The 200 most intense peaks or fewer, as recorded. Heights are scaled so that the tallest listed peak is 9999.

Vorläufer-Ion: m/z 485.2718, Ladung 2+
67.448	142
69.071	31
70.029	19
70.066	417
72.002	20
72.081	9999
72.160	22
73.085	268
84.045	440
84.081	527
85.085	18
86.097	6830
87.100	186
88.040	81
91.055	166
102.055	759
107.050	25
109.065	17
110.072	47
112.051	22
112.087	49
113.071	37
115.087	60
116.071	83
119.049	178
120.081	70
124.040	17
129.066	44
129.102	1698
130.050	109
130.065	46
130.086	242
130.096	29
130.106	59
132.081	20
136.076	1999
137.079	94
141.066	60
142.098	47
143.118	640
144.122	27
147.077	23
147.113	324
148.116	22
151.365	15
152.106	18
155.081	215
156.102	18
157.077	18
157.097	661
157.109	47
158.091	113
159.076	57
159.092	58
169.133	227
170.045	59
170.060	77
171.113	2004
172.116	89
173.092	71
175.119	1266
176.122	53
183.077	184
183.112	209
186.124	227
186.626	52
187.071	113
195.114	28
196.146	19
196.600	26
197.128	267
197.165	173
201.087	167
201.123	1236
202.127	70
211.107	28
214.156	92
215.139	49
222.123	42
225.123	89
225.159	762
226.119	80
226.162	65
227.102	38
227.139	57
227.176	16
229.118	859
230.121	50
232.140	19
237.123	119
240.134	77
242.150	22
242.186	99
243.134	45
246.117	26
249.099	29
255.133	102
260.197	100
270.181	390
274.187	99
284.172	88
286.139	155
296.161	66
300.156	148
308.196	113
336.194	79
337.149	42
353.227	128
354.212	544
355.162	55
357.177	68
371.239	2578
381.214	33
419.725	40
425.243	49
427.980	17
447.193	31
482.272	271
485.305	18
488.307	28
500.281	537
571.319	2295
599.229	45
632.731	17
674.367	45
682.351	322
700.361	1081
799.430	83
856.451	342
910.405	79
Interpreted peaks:
| m/z | ion |
|---|---|
| 72.081 | immonium V |
| 86.097 | immonium L/I |
| 371.239 | y3 |
| 571.319 | y5 |
| 171.113 | b2 |
| 129.102 | int GV-28 |
| 175.119 | y1 |
| 201.123 | int VE-28 |
| 700.361 | y6 |
| 229.118 | int VE |
| 102.055 | immonium E |
| 157.097 | int GV |
| 143.118 | a2 |
| 354.212 | y3-17 |
| 500.281 | y4 |
| 84.045 | immonium E-18 |
| 70.066 | immonium P |
| 270.181 | b3 |
| 856.451 | y8 |
| 682.351 | y6-18 |
| 482.272 | y4-18 |
| 73.085 | immonium V 13C |
| 197.128 | int PV |
| 169.133 | int PV-28 |
| 87.100 | immonium L/I 13C |
| 183.077 | int EA-18 |
| 201.087 | int EA |
| 286.139 | int GVE |
| 300.156 | int VEA |
| 353.227 | y3-18 |
| 158.091 | y1-17 |
| 242.186 | a3 |
| 274.187 | y2 |
| 172.116 | b2 13C |
| 799.430 | y7 |
| 173.092 | int EA-28 |
| 202.127 | int VE-28 13C |
| 357.177 | int GVEA |
| 176.122 | y1 13C |
| 230.121 | int VE 13C |
| 112.087 | immonium R-17 |
| 157.109 | y1-18 |
| 419.725 | y8-18^2 |
| 227.102 | int EP |
| 381.214 | b4-18 |
| 211.107 | int VE-18 |
| 144.122 | a2 13C |
Putative peptide: LGVEAEPVR (confidence 0.99)
Mods: none | Elemental formula: C42H72N12O14 | Monoisotopic mass: 968.5291 Da | Source protein: Probable manganese-dependent inorganic pyrophosphatase (ppaC, A0A0B6AIG3) | Position in protein: 30-38 | Species: Priestia megaterium | Measured neutral mass: 968.529 Da

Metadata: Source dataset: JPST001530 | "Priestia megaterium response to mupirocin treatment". Organism(s): Priestia megaterium NBRC 15308 = ATCC 14581. Sample details: strain: NBRC 15308 (ATCC 14581). Protease: trypsin. For these measurements the instrument was Q Exactive.